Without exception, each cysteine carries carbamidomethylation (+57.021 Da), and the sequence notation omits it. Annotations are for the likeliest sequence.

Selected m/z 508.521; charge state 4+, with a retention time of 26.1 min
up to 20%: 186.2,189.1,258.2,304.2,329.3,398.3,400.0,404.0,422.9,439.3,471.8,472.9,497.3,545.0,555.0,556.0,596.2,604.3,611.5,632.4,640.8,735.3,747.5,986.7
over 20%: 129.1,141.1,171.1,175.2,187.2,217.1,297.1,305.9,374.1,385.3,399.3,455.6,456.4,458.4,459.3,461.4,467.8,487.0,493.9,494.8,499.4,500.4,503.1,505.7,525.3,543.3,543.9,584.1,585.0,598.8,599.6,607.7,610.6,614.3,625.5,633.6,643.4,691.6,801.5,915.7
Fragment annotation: y1 = 175.2 | a2 = 189.1 | b2 = 217.1 | b3 = 304.2 | y5++ = 305.9 | y3 = 385.3 | y8++ = 458.4 | y13+++ = 461.4 | y9++ = 493.9 | y10++ = 543.3 | y11++ or b13++ = 607.7 | y5 = 610.6 | y5 isotope = 611.5 | b7-H2O = 632.4 | y13++ = 691.6 | y14++ = 735.3 | y6 or b8 = 747.5 | y8 = 915.7 | y9 = 986.7
Match: TDSSTASPAQVAPAHPKPLR
Probability: 0.99
Modifications: none
Formula: C87H143N27O29
Calculated mass: 2030.0545 Da
Backbone bonds with an ion: 10 of 19
Observed mass: 2030.055 Da

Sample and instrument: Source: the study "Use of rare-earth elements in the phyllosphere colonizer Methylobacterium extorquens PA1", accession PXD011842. The sample originates from Methylorubrum extorquens PA1. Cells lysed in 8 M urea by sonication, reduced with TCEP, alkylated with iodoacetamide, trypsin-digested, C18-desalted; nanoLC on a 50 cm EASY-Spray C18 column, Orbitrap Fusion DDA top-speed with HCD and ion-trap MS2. The sample: strain: PA1; material: bacterial cells; setting: in planta (Arabidopsis thaliana phyllosphere). The proteins were cleaved with trypsin. Tandem mass spectra were obtained on Orbitrap Fusion by means of HCD fragmentation. Fragment tolerance: 0.5 m/z.